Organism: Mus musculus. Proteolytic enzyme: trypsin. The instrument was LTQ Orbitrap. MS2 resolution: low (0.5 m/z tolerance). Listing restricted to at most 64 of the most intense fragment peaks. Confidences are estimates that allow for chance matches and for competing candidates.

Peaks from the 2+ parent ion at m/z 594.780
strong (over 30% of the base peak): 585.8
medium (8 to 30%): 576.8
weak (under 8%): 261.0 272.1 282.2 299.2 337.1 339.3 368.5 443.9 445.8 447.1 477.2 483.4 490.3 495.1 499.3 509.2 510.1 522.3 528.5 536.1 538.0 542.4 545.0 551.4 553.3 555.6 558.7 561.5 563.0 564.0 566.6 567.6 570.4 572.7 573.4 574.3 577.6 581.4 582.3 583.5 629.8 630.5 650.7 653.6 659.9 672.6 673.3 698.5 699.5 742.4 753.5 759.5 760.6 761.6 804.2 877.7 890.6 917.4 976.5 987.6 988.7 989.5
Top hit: QAVMEMMSQK(+6.02), very high
PTMs: a heavy SILAC label on K10
Elemental formula: C41[13C]6H83N13O16S3
Intensity explained: 54%
Bond coverage: 6 of 9
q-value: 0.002
Taxon: Mus musculus
Measured neutral mass: 1187.545 Da
Marked peaks:
368.5	y3
499.3	y4
630.5	y5
759.5	y6
445.8	y7++
989.5	y8
542.4	b5-NH3
673.3	b6-NH3
585.8	precursor-H2O++